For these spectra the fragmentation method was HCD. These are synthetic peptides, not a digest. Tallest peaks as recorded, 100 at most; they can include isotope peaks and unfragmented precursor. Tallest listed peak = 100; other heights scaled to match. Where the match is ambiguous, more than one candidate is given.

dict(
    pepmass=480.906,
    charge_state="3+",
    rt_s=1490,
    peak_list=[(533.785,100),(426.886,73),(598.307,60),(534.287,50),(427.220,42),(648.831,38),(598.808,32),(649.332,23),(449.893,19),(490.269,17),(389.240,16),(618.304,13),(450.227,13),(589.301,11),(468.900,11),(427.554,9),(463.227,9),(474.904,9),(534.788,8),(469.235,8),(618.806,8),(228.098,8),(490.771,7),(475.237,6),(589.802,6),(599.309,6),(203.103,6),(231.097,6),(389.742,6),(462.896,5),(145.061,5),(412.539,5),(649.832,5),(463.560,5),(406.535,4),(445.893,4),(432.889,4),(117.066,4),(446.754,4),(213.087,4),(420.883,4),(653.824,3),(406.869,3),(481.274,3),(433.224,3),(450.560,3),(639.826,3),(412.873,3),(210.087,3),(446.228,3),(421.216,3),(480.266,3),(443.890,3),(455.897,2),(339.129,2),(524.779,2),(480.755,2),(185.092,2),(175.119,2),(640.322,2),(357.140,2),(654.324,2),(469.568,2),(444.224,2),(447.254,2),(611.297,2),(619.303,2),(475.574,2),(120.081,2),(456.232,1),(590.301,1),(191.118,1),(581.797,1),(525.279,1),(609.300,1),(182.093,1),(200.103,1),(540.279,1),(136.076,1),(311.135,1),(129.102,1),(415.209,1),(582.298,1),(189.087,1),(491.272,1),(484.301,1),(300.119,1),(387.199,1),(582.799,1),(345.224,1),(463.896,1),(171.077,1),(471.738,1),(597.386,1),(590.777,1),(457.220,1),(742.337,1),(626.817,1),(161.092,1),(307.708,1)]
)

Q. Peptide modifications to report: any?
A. No modifications to list.

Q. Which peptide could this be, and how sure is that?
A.
#1 GSTESSDYLRVAR (secure, 99%)

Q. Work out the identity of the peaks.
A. 533.785 -> y9^2, 598.307 -> y10^2, 534.287 -> y9^2 iso1, 648.831 -> y11^2, 598.808 -> y10^2 iso1, 649.332 -> y11^2 iso1, 490.269 -> y8^2, 389.240 -> y6^2, 589.301 -> y10-H2O^2, 474.904 -> prec-H2O^3, 534.788 -> y9^2 iso2, 228.098 -> b3-H2O, 490.771 -> y8^2 iso1, 475.237 -> prec-H2O^3 iso1, 589.802 -> y10-H2O^2 iso1, 599.309 -> y10^2 iso2, 203.103 -> int(TE-CO), 231.097 -> int(TE), 389.742 -> y6^2 iso1, 145.061 -> b2, 649.832 -> y11^2 iso2, 432.889 -> y11^3, 117.066 -> a2, 446.754 -> y7^2, 213.087 -> int(TE-H2O), 433.224 -> y11^3 iso1, 639.826 -> y11-H2O^2, 524.779 -> y9-H2O^2, 175.119 -> y1, 640.322 -> y11-H2O^2 iso1, 357.140 -> b4-H2O, 447.254 -> y7^2 iso1, 475.574 -> prec-H2O^3 iso2, 590.301 -> y10-H2O^2 iso2, 525.279 -> y9-H2O^2 iso1, 136.076 -> imm(Y), 189.087 -> int(ST), 491.272 -> y8^2 iso2, 484.301 -> y4-NH3, 345.224 -> y3, 171.077 -> int(ST-H2O), 597.386 -> y5-NH3, 161.092 -> int(ST-CO), 307.708 -> y5^2